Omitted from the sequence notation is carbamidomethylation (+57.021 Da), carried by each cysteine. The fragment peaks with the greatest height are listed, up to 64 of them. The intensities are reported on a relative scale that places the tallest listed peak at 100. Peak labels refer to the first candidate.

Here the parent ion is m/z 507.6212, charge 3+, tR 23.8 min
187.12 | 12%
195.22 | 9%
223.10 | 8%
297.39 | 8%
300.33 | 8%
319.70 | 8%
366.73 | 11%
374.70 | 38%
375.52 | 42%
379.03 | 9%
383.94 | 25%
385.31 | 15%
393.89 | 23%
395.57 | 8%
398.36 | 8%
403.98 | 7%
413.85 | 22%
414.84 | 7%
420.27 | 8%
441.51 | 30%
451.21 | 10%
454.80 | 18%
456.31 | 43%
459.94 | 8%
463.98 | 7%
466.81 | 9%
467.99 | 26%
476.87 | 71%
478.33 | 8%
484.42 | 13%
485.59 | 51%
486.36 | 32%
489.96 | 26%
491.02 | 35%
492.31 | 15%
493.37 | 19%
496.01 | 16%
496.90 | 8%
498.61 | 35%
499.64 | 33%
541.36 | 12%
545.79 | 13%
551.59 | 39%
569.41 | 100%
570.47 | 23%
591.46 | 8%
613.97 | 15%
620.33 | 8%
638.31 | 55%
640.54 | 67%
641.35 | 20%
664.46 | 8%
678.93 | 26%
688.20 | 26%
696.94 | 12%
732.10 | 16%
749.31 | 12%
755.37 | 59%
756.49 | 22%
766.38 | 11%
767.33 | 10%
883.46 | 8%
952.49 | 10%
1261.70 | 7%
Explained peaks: 551.59 is y4, 638.31 is y5 +S, 319.70 is y5^2, 766.38 is y6 +Q, 383.94 is y6^2, 441.51 is y7^2 +D, 952.49 is y8 +A, 476.87 is y8^2, 385.31 is b3 +RVE, 456.31 is b4 +A, 569.41 is b5 +L, 640.54 is b6 +A, 755.37 is b7 +D, 883.46 is b8 +Q, 485.59 is b9^2 +S, 1261.70 is b11 +YK, 688.20 is b12^2 +L, 620.33 is y5-18, 467.99 is y8-18^2, 678.93 is b12-18^2, 541.36 is a5, 570.47 is b5 13C, 641.35 is b6 13C, 756.49 is b7 13C
Best hit: RVEALADQSYKLK [high, 99%]
Elemental formula: C67H113N19O21; Calculated mass: 1519.8358 Da; Mass error: +3.9 ppm; Bond coverage: 9 of 12; Species: Trypanosoma brucei; Order taken from the database: R1-E3, Y10-K11

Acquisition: Biological source: Trypanosoma brucei. Sample details: material: cell lysate; treatment: affinity pull-down with TbUMSBP2 bait; extract: high-salt eluate, SDS-PAGE gel band, tryptic digest. Proteins were digested with trypsin. Fragmentation by CID; spectra measured on LTQ Orbitrap. Expect fragment mass errors of up to 0.5 m/z.